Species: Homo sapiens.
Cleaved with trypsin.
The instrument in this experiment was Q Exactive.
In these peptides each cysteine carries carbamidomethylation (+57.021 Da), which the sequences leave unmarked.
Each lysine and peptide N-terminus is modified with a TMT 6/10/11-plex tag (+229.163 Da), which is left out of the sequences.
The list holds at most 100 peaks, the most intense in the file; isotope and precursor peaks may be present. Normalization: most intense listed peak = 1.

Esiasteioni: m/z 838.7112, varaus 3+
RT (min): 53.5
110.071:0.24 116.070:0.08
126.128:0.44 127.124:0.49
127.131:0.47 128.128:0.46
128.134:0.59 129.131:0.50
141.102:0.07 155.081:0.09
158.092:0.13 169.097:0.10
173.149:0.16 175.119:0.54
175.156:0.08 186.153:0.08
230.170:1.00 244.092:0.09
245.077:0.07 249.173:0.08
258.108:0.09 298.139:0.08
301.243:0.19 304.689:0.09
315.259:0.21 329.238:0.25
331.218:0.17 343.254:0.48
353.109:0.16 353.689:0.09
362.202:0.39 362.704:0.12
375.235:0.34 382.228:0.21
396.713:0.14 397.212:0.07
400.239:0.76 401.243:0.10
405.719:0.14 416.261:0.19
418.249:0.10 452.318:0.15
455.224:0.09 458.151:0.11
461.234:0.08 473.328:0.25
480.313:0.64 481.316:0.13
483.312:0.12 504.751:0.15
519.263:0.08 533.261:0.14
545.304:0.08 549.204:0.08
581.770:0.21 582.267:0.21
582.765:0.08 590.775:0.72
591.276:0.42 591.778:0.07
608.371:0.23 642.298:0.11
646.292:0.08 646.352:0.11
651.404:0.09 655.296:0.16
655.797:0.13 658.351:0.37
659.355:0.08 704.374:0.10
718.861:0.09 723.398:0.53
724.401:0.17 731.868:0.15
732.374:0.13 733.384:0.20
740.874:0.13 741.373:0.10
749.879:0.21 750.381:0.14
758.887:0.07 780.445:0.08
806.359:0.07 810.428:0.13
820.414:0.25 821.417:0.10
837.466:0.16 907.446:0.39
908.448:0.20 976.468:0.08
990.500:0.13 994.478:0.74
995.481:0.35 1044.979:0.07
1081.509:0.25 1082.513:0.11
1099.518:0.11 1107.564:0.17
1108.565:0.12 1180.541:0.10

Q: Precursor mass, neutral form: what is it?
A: Result 2513.112 Da; calc: (m/z − 1.00728) × 3.

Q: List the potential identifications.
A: IHQDSES[Phospho]GDELSSSSTEQIR (95%)

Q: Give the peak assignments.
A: {"110.07": "Imm-H", "126.13": "reporter ion", "127.12": "reporter ion", "127.13": "reporter ion", "128.13": "reporter ion", "128.13": "reporter ion", "129.13": "reporter ion", "158.09": "y1-NH3", "175.12": "y1", "230.17": "tag ion", "244.09": "int QD", "245.08": "int DE", "258.11": "int EQ", "304.69": "b3++", "315.26": "a1", "343.25": "b1", "353.69": "b4-NH3++", "362.20": "b4++", "362.70": "b4++ isotope", "396.71": "b5-H2O++", "397.21": "b5-H2O++ isotope", "405.72": "b5++", "416.26": "y3", "452.32": "a2", "461.23": "b6-H2O++", "480.31": "b2", "481.32": "b2 isotope", "504.75": "b7-H3PO4++", "533.26": "b8-H3PO4++", "545.30": "y4", "590.78": "b9-H3PO4++", "591.28": "b9-H3PO4++ isotope", "591.78": "b9-H3PO4++ 2nd isotope", "608.37": "b3", "646.35": "y5", "655.30": "b10-H3PO4++", "655.80": "b10-H3PO4++ isotope", "723.40": "b4", "724.40": "b4 isotope", "733.38": "y6", "810.43": "b5", "820.41": "y7", "821.42": "y7 isotope", "907.45": "y8", "908.45": "y8 isotope", "976.47": "y9-H2O", "994.48": "y9", "995.48": "y9 isotope", "1107.56": "y10", "1108.57": "y10 isotope", "1180.54": "b9-H3PO4"}

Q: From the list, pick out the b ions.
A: b1, b2, b3, b4 and b5.

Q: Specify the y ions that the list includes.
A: y1, y3, y4, y5, y6, y7, y8, y9 and y10.